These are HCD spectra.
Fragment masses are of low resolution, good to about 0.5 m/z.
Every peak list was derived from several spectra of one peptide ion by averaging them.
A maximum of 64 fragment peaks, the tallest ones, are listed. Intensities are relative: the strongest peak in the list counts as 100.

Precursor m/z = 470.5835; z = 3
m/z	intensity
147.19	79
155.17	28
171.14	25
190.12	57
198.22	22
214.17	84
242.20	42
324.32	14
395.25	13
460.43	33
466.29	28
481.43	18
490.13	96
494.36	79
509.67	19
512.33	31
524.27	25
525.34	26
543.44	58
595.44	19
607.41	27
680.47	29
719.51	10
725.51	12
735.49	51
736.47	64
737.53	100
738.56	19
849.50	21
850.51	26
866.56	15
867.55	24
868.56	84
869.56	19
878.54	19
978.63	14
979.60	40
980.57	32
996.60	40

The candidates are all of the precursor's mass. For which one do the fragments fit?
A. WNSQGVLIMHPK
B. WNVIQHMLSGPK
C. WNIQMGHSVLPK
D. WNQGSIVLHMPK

Final answer: C, WNIQMGHSVLPK.

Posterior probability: 0.99
Annotation: {"147.19": "y1", "524.27": "b4-H2O", "525.34": "b4-NH3 or y5-H2O", "543.44": "y5", "680.47": "y6", "719.51": "y7-H2O", "737.53": "y7", "738.56": "y7 isotope", "849.50": "b7-H2O", "850.51": "y8-H2O or b7-NH3", "867.55": "b7", "868.56": "y8", "869.56": "y8 isotope", "978.63": "y9-H2O", "996.60": "y9"}